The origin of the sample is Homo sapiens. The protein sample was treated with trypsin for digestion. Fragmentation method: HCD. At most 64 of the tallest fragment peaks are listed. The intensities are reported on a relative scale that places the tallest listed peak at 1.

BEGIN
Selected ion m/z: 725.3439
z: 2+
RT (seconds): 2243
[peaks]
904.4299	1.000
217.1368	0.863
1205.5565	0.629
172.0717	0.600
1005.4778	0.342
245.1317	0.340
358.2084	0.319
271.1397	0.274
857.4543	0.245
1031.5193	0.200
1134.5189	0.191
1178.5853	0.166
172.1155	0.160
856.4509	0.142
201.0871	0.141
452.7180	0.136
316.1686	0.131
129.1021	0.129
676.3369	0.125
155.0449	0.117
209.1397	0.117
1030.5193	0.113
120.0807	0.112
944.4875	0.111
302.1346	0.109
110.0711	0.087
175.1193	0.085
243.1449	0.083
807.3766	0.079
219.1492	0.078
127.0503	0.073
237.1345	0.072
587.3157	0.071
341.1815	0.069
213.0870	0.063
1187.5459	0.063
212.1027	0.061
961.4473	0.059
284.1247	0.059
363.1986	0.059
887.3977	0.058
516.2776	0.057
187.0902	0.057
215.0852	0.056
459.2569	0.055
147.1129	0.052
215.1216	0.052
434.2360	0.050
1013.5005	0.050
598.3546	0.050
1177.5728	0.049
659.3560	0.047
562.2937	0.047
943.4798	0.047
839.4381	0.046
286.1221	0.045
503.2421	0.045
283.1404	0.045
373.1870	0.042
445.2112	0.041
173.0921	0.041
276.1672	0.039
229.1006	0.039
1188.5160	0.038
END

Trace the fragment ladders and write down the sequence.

A neutral mass of 1448.673 Da follows from the precursor at m/z 725.3439 with charge 2+.

y ions, from the C-terminus, starting at water plus a proton (19.018):
y1 175.1193: +156.1015 = R
y2 276.1672: +101.0479 = T
y3 363.1986: +87.0314 = S
y4 434.2360: +71.0374 = A
y5 562.2937: +128.0577 = Q
y6 676.3369: +114.0432 = N
y7 807.3766: +131.0397 = M
y8 904.4299: +97.0533 = P
y9 1005.4778: +101.0479 = T
y10 1134.5189: +129.0411 = E
y11 1205.5565: +71.0376 = A
From: last y ion; to: whole peptide (MH+); difference: 244.12 = a gap consistent with F + P, or L/I + M

b ladder from the N-terminus, baseline proton = 1.007:
b2 245.1317: +244.1244 = a gap consistent with F + P, or L/I + M
b3 316.1686: +71.0369 = A
b4 445.2112: +129.0426 = E

Sequence with mass gaps: [gap 244.1244]AETPMNQASTR.

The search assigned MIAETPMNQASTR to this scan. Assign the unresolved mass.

The gap of 244.1244 is MI, calculated 244.125.
Whole peptide: calculated 1448.675 Da, measured 1448.673.

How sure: very strong, 99%
Peak assignments: internal AE-28 at 173.0921, y1 at 175.1193, internal AE at 201.0871, a2 at 217.1368, internal PM at 229.1006, b2 at 245.1317, y2 at 276.1672, internal AET-18 at 284.1247, internal AET at 302.1346, b3 at 316.1686, y3 at 363.1986, y4 at 434.2360, b4 at 445.2112, y8(2+) at 452.7180, y9(2+) at 503.2421, y5 at 562.2937, y6 at 676.3369, y7 at 807.3766, y8-17 at 887.3977, y8 at 904.4299, y9 at 1005.4778, y10 at 1134.5189, y11-18 at 1187.5459, y11 at 1205.5565